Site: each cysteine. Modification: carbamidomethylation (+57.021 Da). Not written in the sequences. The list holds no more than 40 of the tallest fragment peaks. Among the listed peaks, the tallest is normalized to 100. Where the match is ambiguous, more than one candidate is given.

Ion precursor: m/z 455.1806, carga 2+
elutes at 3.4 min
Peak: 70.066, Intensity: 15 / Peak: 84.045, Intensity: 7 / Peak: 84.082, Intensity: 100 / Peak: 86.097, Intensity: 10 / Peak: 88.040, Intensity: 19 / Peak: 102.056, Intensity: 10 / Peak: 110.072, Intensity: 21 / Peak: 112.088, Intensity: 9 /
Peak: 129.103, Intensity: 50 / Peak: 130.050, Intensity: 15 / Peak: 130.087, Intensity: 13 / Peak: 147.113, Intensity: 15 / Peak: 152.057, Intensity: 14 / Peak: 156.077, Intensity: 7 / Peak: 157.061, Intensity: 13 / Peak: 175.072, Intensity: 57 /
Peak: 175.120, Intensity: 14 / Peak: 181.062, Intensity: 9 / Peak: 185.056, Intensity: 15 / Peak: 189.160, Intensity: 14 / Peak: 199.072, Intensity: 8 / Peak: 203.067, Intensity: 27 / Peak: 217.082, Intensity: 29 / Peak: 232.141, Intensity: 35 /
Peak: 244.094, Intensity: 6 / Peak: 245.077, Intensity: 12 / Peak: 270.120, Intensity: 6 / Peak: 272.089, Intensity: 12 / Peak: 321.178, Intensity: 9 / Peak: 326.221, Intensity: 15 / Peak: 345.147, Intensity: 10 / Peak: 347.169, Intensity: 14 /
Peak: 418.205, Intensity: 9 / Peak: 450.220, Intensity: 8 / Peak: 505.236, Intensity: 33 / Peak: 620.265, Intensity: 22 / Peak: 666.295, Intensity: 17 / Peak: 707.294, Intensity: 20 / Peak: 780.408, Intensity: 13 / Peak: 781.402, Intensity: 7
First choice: DSSDSADGR
Reliability: high
Modified residues: none
Formula: C32H52N12O19
Precursor mass error: -0.6 ppm
From protein: Cleavage and polyadenylation specificity factor subunit 7 (CPSF7, Q8N684)
Location: 193-201
Organism: Homo sapiens
Measured neutral mass: 908.347 Da
Order not shown by the fragments: D1-S2
Peak annotations: 175.120 y1 +R, 232.141 y2 +G, 347.169 y3 +D, 418.205 y4 +A, 505.236 y5 +S, 620.265 y6 +D, 707.294 y7 +S, 203.067 b2 +DS, 345.147 y7-H2O^2, 185.056 b2-H2O, 272.089 b3-H2O, 88.040 a1, 175.072 a2, 244.094 internal ADG, 112.088 imm(R-NH3)

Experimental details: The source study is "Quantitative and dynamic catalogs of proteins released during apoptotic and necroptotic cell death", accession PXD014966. Sample: Homo sapiens. Digestion enzyme: trypsin. MS2 fragmentation method: HCD.